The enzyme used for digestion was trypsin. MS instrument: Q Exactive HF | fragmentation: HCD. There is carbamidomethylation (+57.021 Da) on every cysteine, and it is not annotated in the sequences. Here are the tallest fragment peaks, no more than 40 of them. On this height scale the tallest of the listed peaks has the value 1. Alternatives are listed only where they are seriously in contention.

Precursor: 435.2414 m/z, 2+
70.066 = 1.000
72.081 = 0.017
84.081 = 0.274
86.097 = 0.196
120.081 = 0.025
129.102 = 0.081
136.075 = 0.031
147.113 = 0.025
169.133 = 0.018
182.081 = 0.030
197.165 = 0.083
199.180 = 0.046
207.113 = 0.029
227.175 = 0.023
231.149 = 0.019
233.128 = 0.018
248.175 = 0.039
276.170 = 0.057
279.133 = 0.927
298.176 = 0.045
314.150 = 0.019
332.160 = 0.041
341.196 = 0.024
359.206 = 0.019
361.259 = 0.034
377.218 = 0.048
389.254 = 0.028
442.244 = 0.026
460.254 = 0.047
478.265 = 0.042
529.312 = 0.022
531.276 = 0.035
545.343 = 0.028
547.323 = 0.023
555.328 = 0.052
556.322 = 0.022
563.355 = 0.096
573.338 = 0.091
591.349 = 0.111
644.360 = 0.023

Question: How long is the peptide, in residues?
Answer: 7 residues long.

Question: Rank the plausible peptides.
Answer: KFTTIPY (prob. 0.98)

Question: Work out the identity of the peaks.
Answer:
70.07: immonium P
279.13: y2
84.08: immonium K-NH3
86.10: immonium L/I
591.35: b5
563.36: a5
573.34: b5-H2O
276.17: b2
377.22: b3
460.25: b4-H2O
478.27: b4
248.18: a2
136.08: immonium Y
182.08: y1
120.08: immonium F
359.21: b3-H2O

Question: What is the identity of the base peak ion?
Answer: That's immonium P at m/z 70.066, in other words the immonium ion of proline.

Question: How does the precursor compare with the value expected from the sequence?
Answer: A theoretical m/z of 435.2420 puts the error at -1.4 ppm.

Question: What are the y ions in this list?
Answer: y1 and y2.

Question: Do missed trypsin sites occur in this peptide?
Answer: 1, after K1.